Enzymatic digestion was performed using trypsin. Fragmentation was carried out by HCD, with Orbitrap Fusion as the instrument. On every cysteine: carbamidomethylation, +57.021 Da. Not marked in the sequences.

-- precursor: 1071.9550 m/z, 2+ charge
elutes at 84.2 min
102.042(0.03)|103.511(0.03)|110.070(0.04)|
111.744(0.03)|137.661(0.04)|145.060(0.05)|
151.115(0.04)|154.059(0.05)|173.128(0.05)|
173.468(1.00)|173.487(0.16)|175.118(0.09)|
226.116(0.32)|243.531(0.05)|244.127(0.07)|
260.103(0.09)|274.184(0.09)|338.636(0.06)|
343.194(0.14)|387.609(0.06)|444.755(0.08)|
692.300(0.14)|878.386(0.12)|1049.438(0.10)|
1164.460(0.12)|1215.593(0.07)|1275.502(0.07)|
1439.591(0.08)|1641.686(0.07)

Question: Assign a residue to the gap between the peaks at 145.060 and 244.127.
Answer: The gap equals 99.067 and corresponds to valine (V), which has a residue mass of 99.068.

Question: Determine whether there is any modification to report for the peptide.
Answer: Reportable modification: yes; carbamylation on the N-terminus.

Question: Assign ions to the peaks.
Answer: 145.060 [b1]; 175.118 [y1]; 226.116 [b2-H2O]; 244.127 [b2]; 260.103 [VC internal]; 274.184 [y2]; 343.194 [b3]; 692.300 [y5]; 878.386 [y6]; 1049.438 [y8]; 1164.460 [y9]; 1275.502 [y10-NH3]; 1439.591 [y11]

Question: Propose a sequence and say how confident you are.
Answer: [+43.0058]-TVVCNSFQDGNWCEEVR, strong

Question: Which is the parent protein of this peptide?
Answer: Galectin (H4Q32_010171, A0ABQ8MU38), residues 49 to 65; it is shared, with other genes numbering 1.

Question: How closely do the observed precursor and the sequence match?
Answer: Calculated m/z: 1071.9520; error: +2.8 ppm.

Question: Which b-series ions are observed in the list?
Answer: b1, b2 and b3.